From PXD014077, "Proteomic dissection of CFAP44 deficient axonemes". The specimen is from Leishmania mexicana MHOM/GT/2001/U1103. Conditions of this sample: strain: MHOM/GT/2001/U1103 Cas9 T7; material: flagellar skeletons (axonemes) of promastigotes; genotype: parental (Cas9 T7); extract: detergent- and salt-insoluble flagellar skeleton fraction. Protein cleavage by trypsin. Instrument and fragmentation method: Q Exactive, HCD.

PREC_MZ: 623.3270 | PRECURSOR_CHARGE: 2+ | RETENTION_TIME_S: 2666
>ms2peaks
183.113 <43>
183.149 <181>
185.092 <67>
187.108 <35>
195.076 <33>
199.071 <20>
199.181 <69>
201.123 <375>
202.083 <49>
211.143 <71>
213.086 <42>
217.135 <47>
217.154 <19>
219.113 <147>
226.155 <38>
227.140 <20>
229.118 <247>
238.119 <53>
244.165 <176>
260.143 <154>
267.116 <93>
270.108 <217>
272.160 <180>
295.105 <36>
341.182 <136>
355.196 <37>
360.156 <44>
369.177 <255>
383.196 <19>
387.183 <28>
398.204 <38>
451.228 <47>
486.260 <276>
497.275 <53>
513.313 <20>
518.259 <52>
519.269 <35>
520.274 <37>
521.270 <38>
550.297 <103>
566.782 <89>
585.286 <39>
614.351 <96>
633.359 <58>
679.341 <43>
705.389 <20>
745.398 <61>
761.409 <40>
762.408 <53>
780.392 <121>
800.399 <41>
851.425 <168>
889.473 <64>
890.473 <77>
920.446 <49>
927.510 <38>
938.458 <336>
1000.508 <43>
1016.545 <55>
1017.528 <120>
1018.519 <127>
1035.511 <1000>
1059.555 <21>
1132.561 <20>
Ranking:
#1 LPPSATEVFER, 0.99
Modified residues: none | Chemical formula: C56H88N14O18 | Monoisotopic mass: 1244.6401 Da | Share of listed intensity explained: 36% | Cleavages seen: 8 of 10 | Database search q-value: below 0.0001 | Source protein: Fatty acyl-CoA reductase (LMXM_24_1640, E9AX09) | Residues: 565-575 | Order not fixed by the main ion series: F9-R11
Fragment ions: 183.149 [a_2], 211.143 [b_2], 451.228 [y_3], 518.259 [y_9²⁺], 550.297 [y_4], 566.782 [y_10²⁺], 585.286 [internal PSATEV], 679.341 [y_5], 780.392 [y_6], 851.425 [y_7], 920.446 [y_8-H2O], 938.458 [y_8], 1035.511 [y_9], 1132.561 [y_10]